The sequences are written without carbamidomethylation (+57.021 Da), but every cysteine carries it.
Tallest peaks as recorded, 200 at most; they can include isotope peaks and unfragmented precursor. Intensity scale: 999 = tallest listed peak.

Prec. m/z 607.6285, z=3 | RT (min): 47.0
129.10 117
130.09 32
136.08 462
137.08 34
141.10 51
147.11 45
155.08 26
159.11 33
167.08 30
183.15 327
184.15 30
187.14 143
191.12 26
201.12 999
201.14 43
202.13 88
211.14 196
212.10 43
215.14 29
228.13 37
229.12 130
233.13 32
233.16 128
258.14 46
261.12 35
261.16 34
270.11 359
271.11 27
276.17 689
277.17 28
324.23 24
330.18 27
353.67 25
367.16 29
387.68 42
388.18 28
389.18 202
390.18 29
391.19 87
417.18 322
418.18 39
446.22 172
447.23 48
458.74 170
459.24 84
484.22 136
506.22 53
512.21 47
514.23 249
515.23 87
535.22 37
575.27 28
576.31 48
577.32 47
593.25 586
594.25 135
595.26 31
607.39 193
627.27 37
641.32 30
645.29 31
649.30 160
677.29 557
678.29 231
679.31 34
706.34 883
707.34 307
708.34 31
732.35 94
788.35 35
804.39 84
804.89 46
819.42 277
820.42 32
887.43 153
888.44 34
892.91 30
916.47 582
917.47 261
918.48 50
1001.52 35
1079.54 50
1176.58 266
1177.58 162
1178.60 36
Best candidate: DIPGDFPYPIISDDTR [0.99]
Elemental formula: C82H121N19O28; Precursor mass error: +0.5 ppm; Bonds covered: 10 of 15; Precursor neutral mass: 1819.864 Da
Annotated peaks: 136.08 -> imm(Y); 137.08 -> imm(Y) isotope; 155.08 -> int. PG; 183.15 -> int. IP-CO; 184.15 -> int. IP-CO isotope; 201.12 -> a2; 202.13 -> a2 isotope; 211.14 -> int. IP; 229.12 -> b2; 233.13 -> int. PY-CO; 261.12 -> int. PY; 270.11 -> int. PGD; 271.11 -> int. PGD isotope; 276.17 -> y2; 277.17 -> y2 isotope; 324.23 -> int. PII; 353.67 -> y6 2+; 391.19 -> y3; 417.18 -> int. PGDF; 418.18 -> int. PGDF isotope; 458.74 -> y8 2+; 459.24 -> y8 2+ isotope; 506.22 -> y4; 514.23 -> int. PGDFP; 515.23 -> int. PGDFP isotope; 593.25 -> y5; 594.25 -> y5 isotope; 595.26 -> y5 2nd isotope; 627.27 -> b6-H2O; 641.32 -> int. PIISDD; 645.29 -> b6; 677.29 -> int. PGDFPY; 678.29 -> int. PGDFPY isotope; 706.34 -> y6; 707.34 -> y6 isotope; 708.34 -> y6 2nd isotope; 819.42 -> y7; 820.42 -> y7 isotope; 916.47 -> y8; 917.47 -> y8 isotope; 918.48 -> y8 2nd isotope; 1079.54 -> y9; 1176.58 -> y10; 1177.58 -> y10 isotope

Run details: The specimen is from Nezara viridula. Salivary glands from four mature females dissected, crushed and sonicated in extraction buffer; reduced, alkylated, cleaned up with a 2D Clean-Up Kit, digested in solution with trypsin; LC-MS/MS on Q Exactive Plus, positive ion mode. Recorded for this sample: material: salivary glands; sex and stage: mature female; extract: soluble protein extract, trypsin digest. The digestion used trypsin. The peptides were measured on Q Exactive Plus.